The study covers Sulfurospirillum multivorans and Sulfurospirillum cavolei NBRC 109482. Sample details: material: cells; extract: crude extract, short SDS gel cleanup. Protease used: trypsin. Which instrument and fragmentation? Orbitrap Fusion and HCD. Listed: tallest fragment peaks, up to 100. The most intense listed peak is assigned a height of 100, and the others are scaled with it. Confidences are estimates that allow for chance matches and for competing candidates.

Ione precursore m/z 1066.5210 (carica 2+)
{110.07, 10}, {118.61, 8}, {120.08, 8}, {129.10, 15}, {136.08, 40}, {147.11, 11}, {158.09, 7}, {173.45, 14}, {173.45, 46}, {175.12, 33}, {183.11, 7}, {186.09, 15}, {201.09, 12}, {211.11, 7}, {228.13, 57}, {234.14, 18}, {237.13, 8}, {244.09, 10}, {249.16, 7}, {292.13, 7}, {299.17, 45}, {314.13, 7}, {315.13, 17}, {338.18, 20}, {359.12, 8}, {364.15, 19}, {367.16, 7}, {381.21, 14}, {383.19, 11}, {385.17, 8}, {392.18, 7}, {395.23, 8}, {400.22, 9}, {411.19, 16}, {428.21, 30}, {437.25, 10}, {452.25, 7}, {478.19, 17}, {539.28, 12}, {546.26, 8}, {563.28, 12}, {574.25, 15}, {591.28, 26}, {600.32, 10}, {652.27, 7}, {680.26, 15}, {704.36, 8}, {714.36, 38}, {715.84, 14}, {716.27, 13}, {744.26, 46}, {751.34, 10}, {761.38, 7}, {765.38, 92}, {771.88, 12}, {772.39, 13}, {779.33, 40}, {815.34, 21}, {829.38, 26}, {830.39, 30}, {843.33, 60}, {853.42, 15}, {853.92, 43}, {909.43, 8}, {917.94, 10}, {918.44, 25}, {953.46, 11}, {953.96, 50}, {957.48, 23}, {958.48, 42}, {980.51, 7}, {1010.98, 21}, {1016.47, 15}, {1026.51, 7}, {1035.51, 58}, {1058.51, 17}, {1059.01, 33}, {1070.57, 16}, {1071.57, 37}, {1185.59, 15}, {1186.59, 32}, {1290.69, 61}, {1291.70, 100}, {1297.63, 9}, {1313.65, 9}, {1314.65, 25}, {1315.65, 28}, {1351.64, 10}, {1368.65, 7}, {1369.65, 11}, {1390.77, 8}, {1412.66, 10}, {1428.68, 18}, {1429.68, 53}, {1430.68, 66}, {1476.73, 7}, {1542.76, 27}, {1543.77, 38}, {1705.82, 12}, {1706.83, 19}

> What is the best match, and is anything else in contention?
LNAEYIDQDIKDNYVYR (high)

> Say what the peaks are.
y1 175.12, y2 338.18, y3 437.25, y4 600.32, y5 714.36, y6 829.38, y7 957.48, y8 1070.57, y9 1185.59, y10 1313.65, y11 1428.68, b2 228.13, b3 299.17, b4 428.21, b5 591.28, b6 704.36, y1-NH3 158.09, b2-NH3 211.11, b4-NH3 411.19, b5-NH3 574.25, a4 400.22, a5 563.28, internal NAE 315.13, internal DQD 359.12, internal AEY 364.15, internal YID 392.18, internal NAEY 478.19, immonium Y 136.08

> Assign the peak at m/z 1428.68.
The peak at m/z 1428.68 is y11: the last 11 residues (DQDIKDNYVYR), charge 1+.

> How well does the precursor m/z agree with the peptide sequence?
Error +2.5 ppm vs. calculated m/z 1066.5184.